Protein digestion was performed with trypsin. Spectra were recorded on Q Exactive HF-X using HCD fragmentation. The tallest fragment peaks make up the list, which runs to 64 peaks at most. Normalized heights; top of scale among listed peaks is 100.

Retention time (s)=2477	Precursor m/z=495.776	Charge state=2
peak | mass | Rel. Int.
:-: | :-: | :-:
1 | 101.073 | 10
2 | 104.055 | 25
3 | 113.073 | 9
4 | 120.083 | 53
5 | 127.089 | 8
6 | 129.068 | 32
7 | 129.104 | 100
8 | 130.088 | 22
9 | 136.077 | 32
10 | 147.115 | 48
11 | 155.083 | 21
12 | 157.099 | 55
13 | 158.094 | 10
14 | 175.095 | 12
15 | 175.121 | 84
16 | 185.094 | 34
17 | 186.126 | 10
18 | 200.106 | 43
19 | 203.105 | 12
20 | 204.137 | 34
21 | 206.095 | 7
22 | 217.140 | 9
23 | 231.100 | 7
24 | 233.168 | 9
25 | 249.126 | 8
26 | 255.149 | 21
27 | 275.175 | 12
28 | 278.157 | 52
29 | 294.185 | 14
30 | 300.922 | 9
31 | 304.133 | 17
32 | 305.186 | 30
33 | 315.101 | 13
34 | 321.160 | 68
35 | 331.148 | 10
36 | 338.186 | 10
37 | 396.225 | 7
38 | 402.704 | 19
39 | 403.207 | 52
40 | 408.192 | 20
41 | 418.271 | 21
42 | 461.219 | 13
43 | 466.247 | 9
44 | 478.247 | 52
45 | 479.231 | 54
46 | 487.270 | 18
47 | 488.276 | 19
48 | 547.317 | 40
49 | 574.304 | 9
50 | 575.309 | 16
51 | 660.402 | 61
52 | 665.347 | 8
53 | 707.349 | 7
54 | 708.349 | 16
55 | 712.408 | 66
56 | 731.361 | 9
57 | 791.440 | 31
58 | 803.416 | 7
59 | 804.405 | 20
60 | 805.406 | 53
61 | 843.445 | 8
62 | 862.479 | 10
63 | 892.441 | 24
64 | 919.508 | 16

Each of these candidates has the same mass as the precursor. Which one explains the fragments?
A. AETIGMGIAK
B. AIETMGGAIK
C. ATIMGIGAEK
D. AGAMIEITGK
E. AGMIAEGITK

Answer: D
b and y ion matches: 2 for A, 2 for B, 2 for C, 13 for D and 6 for E.

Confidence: 99%
Fragment ions: 101.073 a2, 104.055 imm. M, 129.068 b2, 129.104 y1-H2O, 130.088 y1-NH3, 147.115 y1, 186.126 y2-H2O, 200.106 b3, 204.137 y2, 305.186 y3, 331.148 b4, 396.225 y7^2, 418.271 y4, 547.317 y5, 660.402 y6, 791.440 y7, 862.479 y8, 919.508 y9